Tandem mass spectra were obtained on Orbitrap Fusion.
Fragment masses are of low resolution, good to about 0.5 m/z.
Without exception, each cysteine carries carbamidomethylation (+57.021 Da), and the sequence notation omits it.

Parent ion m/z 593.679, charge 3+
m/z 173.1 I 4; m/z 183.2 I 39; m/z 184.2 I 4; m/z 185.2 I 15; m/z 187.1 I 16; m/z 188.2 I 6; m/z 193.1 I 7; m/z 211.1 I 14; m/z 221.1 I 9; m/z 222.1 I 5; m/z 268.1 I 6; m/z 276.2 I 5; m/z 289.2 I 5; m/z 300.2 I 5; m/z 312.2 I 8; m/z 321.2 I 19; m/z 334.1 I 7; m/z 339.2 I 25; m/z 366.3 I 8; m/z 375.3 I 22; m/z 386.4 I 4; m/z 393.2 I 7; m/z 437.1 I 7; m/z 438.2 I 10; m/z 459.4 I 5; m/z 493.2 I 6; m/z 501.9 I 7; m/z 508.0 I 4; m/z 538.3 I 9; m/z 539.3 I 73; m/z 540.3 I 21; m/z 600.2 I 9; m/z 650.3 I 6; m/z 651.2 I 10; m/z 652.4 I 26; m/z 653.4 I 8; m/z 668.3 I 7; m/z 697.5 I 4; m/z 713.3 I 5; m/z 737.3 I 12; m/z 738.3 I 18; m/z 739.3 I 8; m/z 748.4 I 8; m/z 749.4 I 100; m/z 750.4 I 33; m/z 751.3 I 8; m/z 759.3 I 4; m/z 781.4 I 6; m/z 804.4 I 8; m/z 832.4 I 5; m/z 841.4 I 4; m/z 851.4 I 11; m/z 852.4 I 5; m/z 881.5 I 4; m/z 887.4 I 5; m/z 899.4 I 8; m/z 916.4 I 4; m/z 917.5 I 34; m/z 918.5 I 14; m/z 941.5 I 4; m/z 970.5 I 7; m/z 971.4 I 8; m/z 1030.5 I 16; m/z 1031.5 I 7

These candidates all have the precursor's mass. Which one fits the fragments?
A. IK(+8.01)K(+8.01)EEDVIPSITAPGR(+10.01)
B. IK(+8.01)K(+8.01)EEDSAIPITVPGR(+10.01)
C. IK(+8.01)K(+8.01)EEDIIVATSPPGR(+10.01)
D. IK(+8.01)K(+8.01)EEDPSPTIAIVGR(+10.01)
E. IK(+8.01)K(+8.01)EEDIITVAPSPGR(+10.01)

Option B. b and y ions matched: 7 for A, 13 for B, 8 for C, 5 for D and 7 for E.

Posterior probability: 0.99
Matched peaks:
y1	185.2
y3	339.2
y4	438.2
y5	539.3
y6	652.4
y7	749.4
y7^2+	375.3
y13^2+	697.5
b3	386.4
b6	759.3
b8	917.5
b9	1030.5
y3-18	321.2
b8-18	899.4
y5 iso1	540.3
y6 iso1	653.4
y7 iso1	750.4
b8 iso1	918.5
b9 iso1	1031.5